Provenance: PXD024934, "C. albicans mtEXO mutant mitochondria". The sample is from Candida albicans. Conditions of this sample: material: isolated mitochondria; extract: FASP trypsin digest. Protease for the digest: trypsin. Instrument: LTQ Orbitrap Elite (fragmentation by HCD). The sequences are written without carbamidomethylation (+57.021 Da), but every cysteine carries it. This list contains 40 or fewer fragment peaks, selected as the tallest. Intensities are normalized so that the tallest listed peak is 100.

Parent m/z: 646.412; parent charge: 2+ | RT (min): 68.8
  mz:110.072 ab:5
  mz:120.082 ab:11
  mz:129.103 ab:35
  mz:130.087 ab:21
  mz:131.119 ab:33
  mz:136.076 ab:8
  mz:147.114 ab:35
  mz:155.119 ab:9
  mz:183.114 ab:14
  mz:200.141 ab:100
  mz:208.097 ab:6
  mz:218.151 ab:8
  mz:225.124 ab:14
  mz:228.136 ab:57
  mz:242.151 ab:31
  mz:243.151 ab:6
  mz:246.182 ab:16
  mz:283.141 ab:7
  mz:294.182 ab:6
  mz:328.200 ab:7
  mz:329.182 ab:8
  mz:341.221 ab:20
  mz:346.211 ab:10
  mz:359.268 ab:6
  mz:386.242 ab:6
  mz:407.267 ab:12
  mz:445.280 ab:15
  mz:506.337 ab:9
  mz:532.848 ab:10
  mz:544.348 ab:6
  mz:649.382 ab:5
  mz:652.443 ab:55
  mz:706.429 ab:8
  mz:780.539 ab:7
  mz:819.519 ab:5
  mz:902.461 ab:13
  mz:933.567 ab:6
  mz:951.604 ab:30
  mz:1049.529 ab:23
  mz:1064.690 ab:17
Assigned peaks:
147.114  y1
246.182  y2
359.268  y3
652.443  y6
780.539  y7
951.604  y9
1064.690  y10
532.848  y10++
228.136  b2
341.221  b3
129.103  y1-H2O
130.087  y1-NH3
200.141  a2
294.182  PPV internal
407.267  PPVL internal
506.337  PPVLV internal
Assignment: NLLGNKPPVLVK
How sure: almost certain
PTMs: none
Theoretical neutral mass: 1290.8024 Da
Share of listed intensity explained: 62%
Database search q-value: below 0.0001
Organism: Candida albicans
Measured neutral mass: 1290.809 Da
Order taken from the database: N1-L2, G4-N5, P7-V9
Probable second peptide in the scan: IQFGGDEVVQAK (2+, m/z 645.84): y2 218.151, b2 242.151, y3 346.211, y4 445.280, y5 544.348, y9 902.461, y10 1049.529